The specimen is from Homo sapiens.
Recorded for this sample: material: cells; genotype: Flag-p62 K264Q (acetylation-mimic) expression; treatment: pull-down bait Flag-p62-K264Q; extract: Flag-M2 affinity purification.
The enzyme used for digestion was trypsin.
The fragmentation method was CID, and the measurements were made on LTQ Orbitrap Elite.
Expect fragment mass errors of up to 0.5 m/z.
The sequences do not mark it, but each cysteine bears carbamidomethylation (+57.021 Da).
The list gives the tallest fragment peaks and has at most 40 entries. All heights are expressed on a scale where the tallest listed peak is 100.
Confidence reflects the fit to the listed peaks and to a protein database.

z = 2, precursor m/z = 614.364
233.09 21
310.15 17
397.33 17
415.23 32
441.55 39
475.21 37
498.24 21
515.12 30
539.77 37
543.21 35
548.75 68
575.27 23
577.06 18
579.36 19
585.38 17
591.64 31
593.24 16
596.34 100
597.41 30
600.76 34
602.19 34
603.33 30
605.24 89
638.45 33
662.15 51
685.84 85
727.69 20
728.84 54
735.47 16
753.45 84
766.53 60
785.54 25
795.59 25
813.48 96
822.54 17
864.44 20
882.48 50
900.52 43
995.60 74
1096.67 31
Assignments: {"233.09": "y2+", "475.21": "y4+", "603.33": "y5+", "813.48": "y7+", "900.52": "y8+", "415.23": "b4+", "753.45": "b7+", "882.48": "b8+", "995.60": "b9+", "1096.67": "b10+", "585.38": "y5-H2O+", "310.15": "b3-H2O+", "397.33": "b4-H2O+", "735.47": "b7-H2O+", "864.44": "b8-H2O+", "605.24": "p-H2O++"}
Potential peptides: {"ITISPLQELTL": "99%"}
Chemical formula: C56H98N12O18
Monoisotopic mass: 1226.7122 Da
Bond coverage: 7 of 10
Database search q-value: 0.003
Measured neutral mass: 1226.713 Da
Specificity: one end was not made by the enzyme
Residues the ladder does not order: I1-I3, P5-L6